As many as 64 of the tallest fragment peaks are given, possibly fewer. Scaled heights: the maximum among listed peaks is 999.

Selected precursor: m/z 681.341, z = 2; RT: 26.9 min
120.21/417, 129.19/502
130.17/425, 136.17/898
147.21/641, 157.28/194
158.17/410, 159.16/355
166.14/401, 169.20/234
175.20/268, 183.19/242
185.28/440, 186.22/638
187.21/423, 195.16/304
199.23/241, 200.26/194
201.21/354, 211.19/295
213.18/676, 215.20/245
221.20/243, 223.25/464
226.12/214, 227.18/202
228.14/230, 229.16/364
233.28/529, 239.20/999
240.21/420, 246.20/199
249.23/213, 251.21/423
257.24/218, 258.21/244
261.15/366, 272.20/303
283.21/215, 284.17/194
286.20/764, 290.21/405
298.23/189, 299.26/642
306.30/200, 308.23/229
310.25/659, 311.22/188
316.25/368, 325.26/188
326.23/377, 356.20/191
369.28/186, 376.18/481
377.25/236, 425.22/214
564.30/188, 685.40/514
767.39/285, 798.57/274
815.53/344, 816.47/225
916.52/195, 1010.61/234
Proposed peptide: HTLPDLPYDYK (prob. 99%)
Modifications: none
Formula: C64H92N14O19
Calculated mass: 1360.6663 Da
Backbone bonds with an ion: 7 of 10
Source protein: Superoxide dismutase (410082, A0A7M6UW24)
Position in protein: 22-32
Species: Apis mellifera
Interpreted peaks: y1 = 147.21, y2 = 310.25, y3 = 425.22, y5 = 685.40, y6 = 798.57, y8 = 1010.61, b2 = 239.20, b5 = 564.30, y1-H2O = 129.19, b2-H2O = 221.20, a2 = 211.19, Imm-Y = 136.17

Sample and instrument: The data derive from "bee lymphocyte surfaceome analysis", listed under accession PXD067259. Species of origin: Apis mellifera. Recorded for this sample: material: hemocytes; extract: cell-surface tryptic shaving peptides. The proteins were cleaved with trypsin. Fragmentation by HCD; spectra measured on Orbitrap Exploris 240. MS2 resolution: low (0.5 m/z tolerance).